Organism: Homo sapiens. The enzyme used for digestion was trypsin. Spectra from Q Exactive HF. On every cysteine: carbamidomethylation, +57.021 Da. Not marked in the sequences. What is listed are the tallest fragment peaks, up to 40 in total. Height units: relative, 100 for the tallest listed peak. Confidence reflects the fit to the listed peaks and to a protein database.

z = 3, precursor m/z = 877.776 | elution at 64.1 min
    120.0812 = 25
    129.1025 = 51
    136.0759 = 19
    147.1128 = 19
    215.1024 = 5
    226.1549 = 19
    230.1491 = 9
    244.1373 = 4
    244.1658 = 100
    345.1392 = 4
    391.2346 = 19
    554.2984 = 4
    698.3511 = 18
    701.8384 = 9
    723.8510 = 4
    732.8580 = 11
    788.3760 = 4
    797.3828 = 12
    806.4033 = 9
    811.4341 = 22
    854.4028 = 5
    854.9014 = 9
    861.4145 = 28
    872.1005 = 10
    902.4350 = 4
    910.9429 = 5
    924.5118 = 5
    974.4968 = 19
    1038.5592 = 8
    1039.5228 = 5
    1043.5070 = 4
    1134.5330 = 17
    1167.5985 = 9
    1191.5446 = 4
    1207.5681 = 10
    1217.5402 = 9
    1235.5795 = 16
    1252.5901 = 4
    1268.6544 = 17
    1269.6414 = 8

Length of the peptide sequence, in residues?
The peptide is 22 residues long.

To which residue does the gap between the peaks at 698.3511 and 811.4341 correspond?
The gap comes to 113.0830. The residue that fits is leucine or isoleucine (L/I), residue mass 113.0841.

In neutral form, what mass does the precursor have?
By the relation M = (m/z − 1.00728) × 3, M is 2630.306 Da.

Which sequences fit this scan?
VDVFREDLCTKTENLLGSYFPK (0.99)

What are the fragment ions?
147.1128: y(1) +K | 244.1658: y(2) +P | 391.2346: y(3) +F | 554.2984: y(4) +Y | 698.3511: y(6) +GS | 811.4341: y(7) +L | 924.5118: y(8) +L | 1038.5592: y(9) +N | 1167.5985: y(10) +E | 1268.6544: y(11) +T | 215.1024: b(2) +VD | 861.4145: b(7) | 974.4968: b(8) +L | 1134.5330: b(9) +C | 1235.5795: b(10) +T | 732.8580: b(12)(2+) +KT | 797.3828: b(13)(2+) +E | 854.4028: b(14)(2+) +N | 910.9429: b(15)(2+) +L | 1039.5228: b(18)(2+) +LGS | 129.1025: y(1)-H2O | 226.1549: y(2)-H2O | 723.8510: b(12)-H2O(2+) | 788.3760: b(13)-H2O(2+) | 902.4350: b(15)-NH3(2+) | 872.1005: prec-NH3(3+) | 230.1491: TK internal | 345.1392: TEN internal | 120.0812: imm. F | 136.0759: imm. Y | 854.9014: b(14)(2+) 13C

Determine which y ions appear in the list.
y1, y2, y3, y4, y6, y7, y8, y9, y10 and y11.

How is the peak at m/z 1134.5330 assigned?
m/z 1134.5330 is labelled b(9), which refers to the first 9 residues (VDVFREDLC), charge 1+.